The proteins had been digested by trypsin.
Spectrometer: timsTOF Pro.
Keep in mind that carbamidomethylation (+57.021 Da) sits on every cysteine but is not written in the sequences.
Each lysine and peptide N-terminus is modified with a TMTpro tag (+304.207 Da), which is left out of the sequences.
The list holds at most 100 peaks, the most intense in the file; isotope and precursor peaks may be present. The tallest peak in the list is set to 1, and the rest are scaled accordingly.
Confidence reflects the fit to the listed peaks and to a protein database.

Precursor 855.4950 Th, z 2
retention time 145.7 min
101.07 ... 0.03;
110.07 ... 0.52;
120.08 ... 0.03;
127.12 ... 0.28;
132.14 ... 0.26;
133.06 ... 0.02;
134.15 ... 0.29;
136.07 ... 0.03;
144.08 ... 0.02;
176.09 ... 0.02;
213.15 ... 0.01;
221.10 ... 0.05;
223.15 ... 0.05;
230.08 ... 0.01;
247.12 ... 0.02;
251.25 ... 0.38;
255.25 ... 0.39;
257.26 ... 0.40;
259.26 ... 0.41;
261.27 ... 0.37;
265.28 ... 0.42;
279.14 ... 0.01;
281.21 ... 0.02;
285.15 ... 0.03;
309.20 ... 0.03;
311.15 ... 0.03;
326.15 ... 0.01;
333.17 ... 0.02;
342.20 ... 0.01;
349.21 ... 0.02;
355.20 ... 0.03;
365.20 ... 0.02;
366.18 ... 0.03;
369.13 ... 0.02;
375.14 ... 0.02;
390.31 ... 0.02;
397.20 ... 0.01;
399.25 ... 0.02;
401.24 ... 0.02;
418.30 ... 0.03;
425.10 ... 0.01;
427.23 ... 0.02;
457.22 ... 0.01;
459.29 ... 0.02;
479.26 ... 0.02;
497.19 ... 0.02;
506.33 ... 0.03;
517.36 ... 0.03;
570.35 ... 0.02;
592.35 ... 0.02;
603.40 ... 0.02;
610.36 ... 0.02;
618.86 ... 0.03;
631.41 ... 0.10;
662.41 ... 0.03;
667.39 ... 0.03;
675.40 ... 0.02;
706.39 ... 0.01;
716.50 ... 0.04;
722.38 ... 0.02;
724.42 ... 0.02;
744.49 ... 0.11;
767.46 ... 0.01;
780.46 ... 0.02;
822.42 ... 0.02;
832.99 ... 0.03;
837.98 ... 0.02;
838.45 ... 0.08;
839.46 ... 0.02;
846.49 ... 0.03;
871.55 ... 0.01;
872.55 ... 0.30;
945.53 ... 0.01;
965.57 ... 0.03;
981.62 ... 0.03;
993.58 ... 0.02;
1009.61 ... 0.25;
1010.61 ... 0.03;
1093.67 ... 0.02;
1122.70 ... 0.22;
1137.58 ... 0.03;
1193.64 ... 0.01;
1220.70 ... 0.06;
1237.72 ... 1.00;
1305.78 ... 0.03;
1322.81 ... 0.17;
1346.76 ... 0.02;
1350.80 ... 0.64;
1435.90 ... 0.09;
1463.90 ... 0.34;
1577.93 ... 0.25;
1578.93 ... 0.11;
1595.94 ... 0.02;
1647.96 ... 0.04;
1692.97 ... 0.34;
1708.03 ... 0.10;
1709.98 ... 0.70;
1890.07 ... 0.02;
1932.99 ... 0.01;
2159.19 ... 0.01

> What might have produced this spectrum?
* LVNLQHLDLLNN [99%]

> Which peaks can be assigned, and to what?
838.45: y7
1193.64: y10 +NLQ
418.30: b1 +L
517.36: b2 +V
631.41: b3 +N
744.49: b4 +L
872.55: b5 +Q
1009.61: b6 +H
1122.70: b7 +L
1237.72: b8 +D
1350.80: b9 +L
1463.90: b10 +L
1577.93: b11 +N
230.08: y2-NH3
1220.70: b8-NH3
610.36: b8-H2O^2
667.39: b9-NH3^2
780.46: b11-H2O^2
390.31: a1
716.50: a4
981.62: a6
1322.81: a9
1435.90: a10
846.49: parent-H2O^2
1709.98: parent
342.20: int(LDL)
479.26: int(HLDL)
110.07: Imm-H
127.12: tag reporter
132.14: tag reporter
134.15: tag reporter
839.46: y7 isotope
1010.61: b6 isotope
1578.93: b11 isotope

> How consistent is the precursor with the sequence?
Calculation gives m/z 855.4971, hence an error of -2.5 ppm.

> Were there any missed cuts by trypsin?
No missed cleavages.

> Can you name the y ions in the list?
y7 and y10.